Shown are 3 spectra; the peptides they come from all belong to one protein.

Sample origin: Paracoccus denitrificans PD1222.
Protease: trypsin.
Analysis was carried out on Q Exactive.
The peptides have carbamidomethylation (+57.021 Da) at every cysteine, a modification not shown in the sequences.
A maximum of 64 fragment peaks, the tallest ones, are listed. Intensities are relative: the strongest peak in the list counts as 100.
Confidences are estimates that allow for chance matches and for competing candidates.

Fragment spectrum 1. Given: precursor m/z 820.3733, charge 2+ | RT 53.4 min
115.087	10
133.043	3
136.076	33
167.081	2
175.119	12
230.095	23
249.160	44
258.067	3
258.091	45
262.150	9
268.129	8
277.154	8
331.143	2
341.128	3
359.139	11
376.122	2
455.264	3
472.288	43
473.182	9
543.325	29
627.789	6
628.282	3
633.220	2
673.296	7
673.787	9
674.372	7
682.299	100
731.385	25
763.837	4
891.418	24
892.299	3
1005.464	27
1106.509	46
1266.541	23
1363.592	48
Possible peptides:
* LYPCTNCGMAPLSR (confident)
Interpreted peaks: y12²⁺ = 682.299; y12 = 1363.592; y10 = 1106.509; internal PC = 258.091; a2 = 249.160; y4 = 472.288; Y immonium = 136.076; y5 = 543.325; y9 = 1005.464; y7 = 731.385; y8 = 891.418; internal PC-CO = 230.095; y11 = 1266.541; y1 = 175.119; internal PCT = 359.139; y12-NH3²⁺ = 673.787; y2 = 262.150; internal PCTN = 473.182; b2 = 277.154; y12-H2O²⁺ = 673.296; y6 = 674.372; y13²⁺ = 763.837; C(cam) immonium = 133.043; internal PCT-H2O = 341.128; y4-NH3 = 455.264

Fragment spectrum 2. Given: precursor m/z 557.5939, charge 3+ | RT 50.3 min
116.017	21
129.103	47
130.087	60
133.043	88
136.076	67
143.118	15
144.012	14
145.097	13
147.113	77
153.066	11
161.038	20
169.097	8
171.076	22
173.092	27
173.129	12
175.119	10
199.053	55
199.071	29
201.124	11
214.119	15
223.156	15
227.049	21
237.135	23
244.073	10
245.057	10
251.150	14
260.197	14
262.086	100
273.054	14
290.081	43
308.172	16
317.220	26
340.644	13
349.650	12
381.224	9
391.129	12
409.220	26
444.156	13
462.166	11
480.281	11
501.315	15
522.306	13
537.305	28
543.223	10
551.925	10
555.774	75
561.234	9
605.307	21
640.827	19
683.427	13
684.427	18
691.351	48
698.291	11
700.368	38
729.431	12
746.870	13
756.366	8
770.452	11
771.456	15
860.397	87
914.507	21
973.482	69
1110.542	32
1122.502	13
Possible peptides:
* CETAVHICYGYGIK (confident)
Interpreted peaks: a2 = 262.086; a1 = 133.043; y7 = 860.397; y1 = 147.113; y9²⁺ = 555.774; y8 = 973.482; Y immonium = 136.076; y1-NH3 = 130.087; y12²⁺ = 691.351; y1-H2O = 129.103; b2 = 290.081; y6 = 700.368; y9 = 1110.542; y5 = 537.305; internal TA = 173.092; internal TAVH = 409.220; y3 = 317.220; internal VH = 237.135; y10²⁺ = 605.307; y11²⁺ = 640.827; internal AVH = 308.172; internal HI-CO = 223.156; internal HI = 251.150; y2 = 260.197; b6-H2O²⁺ = 340.644; y13-H2O²⁺ = 746.870; internal TA-CO = 145.097; b4-H2O = 444.156; b3 = 391.129; b6²⁺ = 349.650; b4 = 462.166; y4 = 480.281; b6 = 698.291; b5-H2O = 543.223; b5 = 561.234

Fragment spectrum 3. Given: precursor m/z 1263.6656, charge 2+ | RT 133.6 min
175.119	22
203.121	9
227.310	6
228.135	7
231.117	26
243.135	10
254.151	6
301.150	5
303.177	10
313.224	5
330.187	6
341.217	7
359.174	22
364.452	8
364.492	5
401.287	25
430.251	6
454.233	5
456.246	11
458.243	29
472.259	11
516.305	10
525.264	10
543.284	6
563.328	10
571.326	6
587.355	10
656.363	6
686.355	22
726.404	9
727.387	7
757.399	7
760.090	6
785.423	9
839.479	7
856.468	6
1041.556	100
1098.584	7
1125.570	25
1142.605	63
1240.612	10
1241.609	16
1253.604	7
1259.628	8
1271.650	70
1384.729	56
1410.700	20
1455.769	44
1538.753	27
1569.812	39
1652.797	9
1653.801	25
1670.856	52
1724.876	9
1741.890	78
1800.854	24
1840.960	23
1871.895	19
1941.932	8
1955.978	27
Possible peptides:
* VMVGAIDVATNAIETPEEVADILR (confident)
Interpreted peaks: y9 = 1041.556; y16 = 1741.890; y11 = 1271.650; b12 = 1142.605; b14 = 1384.729; y15 = 1670.856; y13 = 1455.769; y14 = 1569.812; b5 = 458.243; y18 = 1955.978; b2 = 231.117; y3 = 401.287; b12-NH3 = 1125.570; y17 = 1840.960; y1 = 175.119; b7 = 686.355; internal MVGA = 359.174; y5 = 587.355; internal IE = 243.135; y4 = 516.305; a2 = 203.121; b8 = 785.423; y16-NH3 = 1724.876; internal VGAI = 341.217; internal VGA = 228.135; a5 = 430.251; b3 = 330.187; b9 = 856.468; b6 = 571.326

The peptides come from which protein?
Methionine synthase (B12-independent) (Pden_1355, A1B1R3).

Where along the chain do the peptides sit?
CETAVHICYGYGIK (206-219), VMVGAIDVATNAIETPEEVADILR (272-295), LYPCTNCGMAPLSR (306-319).

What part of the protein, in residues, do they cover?
52 out of 345 residues (15%).